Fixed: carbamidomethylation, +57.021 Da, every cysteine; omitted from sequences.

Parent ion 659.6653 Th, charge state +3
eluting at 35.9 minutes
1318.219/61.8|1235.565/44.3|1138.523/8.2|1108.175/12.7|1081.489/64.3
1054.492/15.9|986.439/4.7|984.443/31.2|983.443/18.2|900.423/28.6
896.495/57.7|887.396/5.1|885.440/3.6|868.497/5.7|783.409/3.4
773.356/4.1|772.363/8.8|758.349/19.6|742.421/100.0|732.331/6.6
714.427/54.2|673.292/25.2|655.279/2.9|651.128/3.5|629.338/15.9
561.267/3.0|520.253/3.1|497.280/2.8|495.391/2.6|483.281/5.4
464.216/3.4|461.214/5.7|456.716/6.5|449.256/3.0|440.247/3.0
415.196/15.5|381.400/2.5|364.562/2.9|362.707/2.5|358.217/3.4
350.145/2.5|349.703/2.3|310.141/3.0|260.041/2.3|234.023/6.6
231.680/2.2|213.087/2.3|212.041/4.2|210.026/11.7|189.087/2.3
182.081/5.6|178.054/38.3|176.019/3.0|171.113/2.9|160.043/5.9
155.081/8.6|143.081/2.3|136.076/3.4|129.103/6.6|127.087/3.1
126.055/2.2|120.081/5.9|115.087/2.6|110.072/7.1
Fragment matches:
110.072,imm H
115.087,internal AA-CO
127.087,internal PG-CO
136.076,imm Y
143.081,internal AA
155.081,internal PG
171.113,internal LG
182.081,y(1)
213.087,internal PD
310.141,internal PPD
350.145,internal PDH
362.707,b(7)-H2O²⁺
461.214,y(4)
464.216,internal PGPPD
497.280,b(10)²⁺
629.338,b(6)
655.279,y(6)-H2O
673.292,y(6)
714.427,a(7)
742.421,b(7)
772.363,y(7)
868.497,a(9)
887.396,y(8)
896.495,b(9)
984.443,y(9)
1081.489,y(10)
1138.523,y(11)
1235.565,y(12)
Proposed peptides:
1) SSRQLGLPGPPDVPDHAAY, probability 0.99
Modified residues: none
Chemical formula: C87H133N25O28
Error: -0.6 ppm
Explained intensity: 60%
Bond coverage: 10 of 18
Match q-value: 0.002
Source protein: Inter-alpha-trypsin inhibitor heavy chain H4 (ITIH4, Q14624)
Protein positions: 666-684
Organism: Homo sapiens
Order not shown by the fragments: S1-G6, P14-D15, H16-A18

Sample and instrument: Sample source (organism): Homo sapiens. Experimental condition: material: serum. Digestion enzyme: none used. Spectrometer: Q Exactive.